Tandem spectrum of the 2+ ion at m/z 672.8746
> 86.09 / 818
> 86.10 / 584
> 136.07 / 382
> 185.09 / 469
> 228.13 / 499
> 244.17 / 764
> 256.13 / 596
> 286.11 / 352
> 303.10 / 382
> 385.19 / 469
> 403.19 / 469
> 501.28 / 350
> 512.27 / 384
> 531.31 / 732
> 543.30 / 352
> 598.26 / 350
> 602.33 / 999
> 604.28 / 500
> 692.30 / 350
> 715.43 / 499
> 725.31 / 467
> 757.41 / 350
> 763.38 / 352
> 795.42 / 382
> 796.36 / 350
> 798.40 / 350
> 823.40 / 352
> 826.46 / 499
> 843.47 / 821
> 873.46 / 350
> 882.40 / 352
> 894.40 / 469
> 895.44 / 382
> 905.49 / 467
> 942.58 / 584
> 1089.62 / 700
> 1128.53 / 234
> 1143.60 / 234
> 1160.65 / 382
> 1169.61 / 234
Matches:
1) SPAFVQLAPLSSK - fairly confident
Mods: none | Calculated mass: 1343.7449 Da | Matched intensity: 40% | Cleavages seen: 6 of 12 | Taxon: Homo sapiens
Fragment assignments: {"86.09": "immonium L/I", "185.09": "b(2)", "228.13": "a(3)", "256.13": "b(3)", "385.19": "b(4)-H2O", "403.19": "b(4)", "531.31": "y(5)", "715.43": "y(7)", "826.46": "y(8)-NH3", "843.47": "y(8)", "942.58": "y(9)", "1089.62": "y(10)", "1160.65": "y(11)"}

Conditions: In terms of species, the sample is from Homo sapiens. Sample details: strain: induced pluripotent stem cell line 606A1, passage 46; material: cell lysate. Protease used: trypsin. Acquisition was done on TripleTOF 5600.